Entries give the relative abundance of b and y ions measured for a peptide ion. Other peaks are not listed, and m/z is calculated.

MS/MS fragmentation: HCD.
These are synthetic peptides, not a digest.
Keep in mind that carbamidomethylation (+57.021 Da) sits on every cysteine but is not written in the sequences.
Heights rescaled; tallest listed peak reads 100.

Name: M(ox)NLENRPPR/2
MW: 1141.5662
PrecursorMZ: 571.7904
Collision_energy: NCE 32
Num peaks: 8
175.119 23 y1
262.086 31 b2
320.188 91 y5^2
369.224 100 y3
375.170 20 b3
441.251 15 y7^2
498.273 13 y8^2
774.356 32 b6

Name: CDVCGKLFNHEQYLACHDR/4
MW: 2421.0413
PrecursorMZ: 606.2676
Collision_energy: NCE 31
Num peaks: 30
175.119 37 y1
276.065 67 b2
290.146 8 y2
294.121 7 y4^2
329.640 13 y5^2
375.133 32 b3
427.205 32 y3
443.532 6 y10^3
481.546 4 y11^3
496.883 5 b12^3
531.743 5 y8^2
568.263 5 y13^3
587.235 64 y4
596.264 7 y9^2
629.969 17 y15^3
658.273 100 y5
664.794 19 y10^2
680.792 7 b11^2
683.312 77 y16^3
716.335 35 y17^3
721.815 4 y11^2
744.822 37 b12^2
754.677 17 y18^3
771.357 38 y6
795.349 21 y12^2
826.353 34 b13^2
851.891 31 y13^2
934.420 31 y7
944.450 18 y15^2
1062.479 20 y8

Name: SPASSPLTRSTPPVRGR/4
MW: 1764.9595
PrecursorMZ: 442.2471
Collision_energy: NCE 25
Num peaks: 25
175.119 1 y1
185.092 9 b2
232.140 1 y2
256.129 3 b3
341.211 1 y6^2
342.537 1 y9^3
343.161 1 b4
376.220 1 y10^3
413.914 1 y11^3
430.193 1 b5
435.251 1 y8^2
446.265 6 y12^3
475.276 10 y13^3
504.286 44 y14^3
527.966 100 y15^3
531.290 1 b16^3
543.283 1 b11^2
560.316 9 y16^3
584.363 1 y5
620.368 1 y11^2
668.894 1 y12^2
681.415 1 y6
712.410 1 y13^2
755.926 1 y14^2
791.445 1 y15^2